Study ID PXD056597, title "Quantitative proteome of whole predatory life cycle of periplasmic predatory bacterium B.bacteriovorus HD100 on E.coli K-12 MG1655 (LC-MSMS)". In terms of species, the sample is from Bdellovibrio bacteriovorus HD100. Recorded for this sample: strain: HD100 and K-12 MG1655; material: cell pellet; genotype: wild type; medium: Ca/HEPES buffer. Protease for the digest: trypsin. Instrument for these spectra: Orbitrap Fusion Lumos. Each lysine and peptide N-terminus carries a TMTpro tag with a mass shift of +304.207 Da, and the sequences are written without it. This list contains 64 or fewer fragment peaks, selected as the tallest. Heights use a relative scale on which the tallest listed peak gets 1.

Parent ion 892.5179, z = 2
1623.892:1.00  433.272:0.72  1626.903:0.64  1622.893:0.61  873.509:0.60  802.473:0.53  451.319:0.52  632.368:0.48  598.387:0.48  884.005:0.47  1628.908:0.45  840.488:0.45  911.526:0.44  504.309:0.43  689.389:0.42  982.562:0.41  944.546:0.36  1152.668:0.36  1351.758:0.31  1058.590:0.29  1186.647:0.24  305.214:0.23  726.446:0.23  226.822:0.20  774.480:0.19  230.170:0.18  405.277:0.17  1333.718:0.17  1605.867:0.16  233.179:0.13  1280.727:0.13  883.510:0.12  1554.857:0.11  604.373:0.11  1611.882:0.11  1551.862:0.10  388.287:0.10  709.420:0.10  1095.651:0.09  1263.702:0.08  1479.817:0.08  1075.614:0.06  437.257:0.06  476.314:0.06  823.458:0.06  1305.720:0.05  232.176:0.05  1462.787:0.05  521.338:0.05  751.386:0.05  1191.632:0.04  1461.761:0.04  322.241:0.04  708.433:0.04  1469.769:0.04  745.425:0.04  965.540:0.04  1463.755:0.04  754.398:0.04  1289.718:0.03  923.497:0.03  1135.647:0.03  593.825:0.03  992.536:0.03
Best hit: QAQGLAANQFK [99%]
Modifications: only the fixed ones
Formula: C67[13C]14H132N18[15N]4O22
Share of listed intensity explained: 67%
Bonds covered: 10 of 10
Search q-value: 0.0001
From protein: Outer membrane protein (Bd2767, Q6MJK8)
Neutral mass: 1783.021 Da
Order not shown by the fragments: none
Fragment matches:
whole tag: 305.214
a(1): 405.277
b(1): 433.272
y(1): 451.319
a(2): 476.314
b(2): 504.309
y(2): 598.387
a(3): 604.373
b(3): 632.368
b(4): 689.389
y(3)-18: 708.433
y(3)-17: 709.420
y(3): 726.446
a(5): 774.480
b(5): 802.473
y(4)-17: 823.458
y(4): 840.488
b(6): 873.509
p-18^2+: 883.510
p-17^2+: 884.005
y(5): 911.526
b(7): 944.546
y(6)-17: 965.540
y(6): 982.562
b(8): 1058.590
y(7): 1095.651
y(8)-17: 1135.647
y(8): 1152.668
b(9): 1186.647
y(9)-17: 1263.702
y(9): 1280.727
a(10): 1305.720
b(10): 1333.718
y(10): 1351.758